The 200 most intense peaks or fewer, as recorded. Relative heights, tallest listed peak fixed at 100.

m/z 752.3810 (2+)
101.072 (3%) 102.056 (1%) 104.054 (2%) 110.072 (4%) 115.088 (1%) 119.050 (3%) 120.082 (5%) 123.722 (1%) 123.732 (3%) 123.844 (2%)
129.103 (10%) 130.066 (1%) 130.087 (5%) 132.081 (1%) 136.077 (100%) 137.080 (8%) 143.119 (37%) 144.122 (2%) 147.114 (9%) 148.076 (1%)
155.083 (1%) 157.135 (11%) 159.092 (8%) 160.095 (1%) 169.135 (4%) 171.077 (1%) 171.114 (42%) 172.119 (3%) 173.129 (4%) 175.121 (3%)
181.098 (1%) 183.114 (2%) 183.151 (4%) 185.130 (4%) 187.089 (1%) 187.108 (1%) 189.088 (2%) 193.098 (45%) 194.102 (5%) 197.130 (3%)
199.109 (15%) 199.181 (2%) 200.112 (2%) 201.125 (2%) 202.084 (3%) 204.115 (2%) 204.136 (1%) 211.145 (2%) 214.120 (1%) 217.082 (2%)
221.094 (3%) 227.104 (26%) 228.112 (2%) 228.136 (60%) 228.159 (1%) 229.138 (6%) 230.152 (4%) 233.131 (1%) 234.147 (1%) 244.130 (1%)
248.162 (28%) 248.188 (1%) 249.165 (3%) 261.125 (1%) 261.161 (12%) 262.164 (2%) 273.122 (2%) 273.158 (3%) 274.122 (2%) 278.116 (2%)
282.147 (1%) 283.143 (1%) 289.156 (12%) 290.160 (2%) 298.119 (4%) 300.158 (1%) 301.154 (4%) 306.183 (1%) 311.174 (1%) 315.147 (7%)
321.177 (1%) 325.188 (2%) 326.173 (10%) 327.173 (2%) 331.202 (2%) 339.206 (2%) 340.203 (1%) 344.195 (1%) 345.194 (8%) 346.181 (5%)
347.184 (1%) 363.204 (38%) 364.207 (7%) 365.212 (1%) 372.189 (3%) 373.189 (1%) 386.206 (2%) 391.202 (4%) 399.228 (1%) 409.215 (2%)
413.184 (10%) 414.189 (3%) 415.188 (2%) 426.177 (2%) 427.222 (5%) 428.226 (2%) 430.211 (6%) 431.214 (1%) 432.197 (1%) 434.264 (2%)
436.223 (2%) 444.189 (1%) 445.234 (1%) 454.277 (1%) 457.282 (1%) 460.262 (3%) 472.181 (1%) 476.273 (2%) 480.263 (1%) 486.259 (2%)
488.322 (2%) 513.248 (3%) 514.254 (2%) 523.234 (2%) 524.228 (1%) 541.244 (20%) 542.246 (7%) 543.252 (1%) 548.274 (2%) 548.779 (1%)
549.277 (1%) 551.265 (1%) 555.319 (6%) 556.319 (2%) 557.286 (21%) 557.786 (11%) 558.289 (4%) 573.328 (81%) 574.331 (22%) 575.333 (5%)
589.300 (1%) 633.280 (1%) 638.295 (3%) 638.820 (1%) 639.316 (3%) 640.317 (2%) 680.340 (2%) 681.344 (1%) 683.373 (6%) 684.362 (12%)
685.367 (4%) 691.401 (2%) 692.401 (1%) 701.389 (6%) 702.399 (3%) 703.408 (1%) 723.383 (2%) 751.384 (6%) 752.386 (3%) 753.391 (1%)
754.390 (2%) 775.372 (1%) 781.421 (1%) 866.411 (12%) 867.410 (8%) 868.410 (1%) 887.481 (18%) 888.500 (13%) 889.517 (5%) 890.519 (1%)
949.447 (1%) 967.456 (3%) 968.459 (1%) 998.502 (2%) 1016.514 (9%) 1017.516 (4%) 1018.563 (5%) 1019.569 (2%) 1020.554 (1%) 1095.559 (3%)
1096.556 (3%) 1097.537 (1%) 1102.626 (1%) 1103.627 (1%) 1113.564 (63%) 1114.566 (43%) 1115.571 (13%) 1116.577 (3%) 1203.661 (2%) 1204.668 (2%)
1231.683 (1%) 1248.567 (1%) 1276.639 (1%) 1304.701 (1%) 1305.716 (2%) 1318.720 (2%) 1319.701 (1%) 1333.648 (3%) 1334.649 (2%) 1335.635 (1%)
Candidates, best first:
- GLGYPEWQPIDTK | 99%
Monoisotopic mass: 1502.7405 Da
Mass error: +4.6 ppm
Share of listed intensity explained: 74%
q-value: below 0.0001
Protein's organism: Candida albicans
Neutral mass: 1502.747 Da
Order not fixed by the main ion series: G1-L2, E6-W7, I10-D11
Peaks accounted for:
101.072	Imm-Q
102.056	Imm-E
129.103	y1-H2O
130.087	y1-NH3
136.077	Imm-Y
137.080	Imm-Y 13C
143.119	a2
144.122	a2 13C
147.114	y1
159.092	Imm-W
160.095	Imm-W 13C
171.114	b2
172.119	b2 13C
183.151	int. PI-CO
189.088	int. DT-CO
193.098	int. GY-CO
194.102	int. GY-CO 13C
199.109	int. PE-CO
200.112	int. PE-CO 13C
211.145	int. PI
217.082	int. DT
221.094	int. GY
227.104	int. PE
228.136	b3
229.138	b3 13C
230.152	y2-H2O
233.131	int. YP-CO
248.162	y2
249.165	y2 13C
261.125	int. YP
315.147	int. WQ
326.173	int. PID
327.173	int. PID 13C
339.206	int. QPI
363.204	a4
364.207	a4 13C
365.212	a4 13C2
391.202	b4
413.184	int. PEW
414.189	int. PEW 13C
426.177	int. EWQ-H2O
427.222	int. PIDT
428.226	int. PIDT 13C
444.189	int. EWQ
476.273	y4
541.244	int. PEWQ
542.246	int. PEWQ 13C
543.252	int. PEWQ 13C2
555.319	y5-H2O
556.319	y5-H2O 13C
557.286	y9++
557.786	y9++ 13C
558.289	y9++ 13C2
573.328	y5
574.331	y5 13C
575.333	y5 13C2
638.295	int. PEWQP
638.820	y10++
683.373	y6-H2O
684.362	y6-NH3
685.367	y6-NH3 13C
701.389	y6
751.384	int. PEWQPI
752.386	prec++
998.502	y8-H2O
1016.514	y8
1017.516	y8 13C
1095.559	y9-H2O
1096.556	y9-H2O 13C
1113.564	y9
1114.566	y9 13C
1115.571	y9 13C2
1116.577	y9 13C3
1276.639	y10
1333.648	y11
1334.649	y11 13C

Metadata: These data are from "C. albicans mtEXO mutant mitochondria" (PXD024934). The sample derives from Candida albicans. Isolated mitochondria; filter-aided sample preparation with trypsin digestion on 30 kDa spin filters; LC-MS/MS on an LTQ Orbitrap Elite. Sample details: material: isolated mitochondria; extract: FASP trypsin digest. Digestion enzyme: trypsin. The instrument was LTQ Orbitrap Elite, and the fragmentation method was HCD.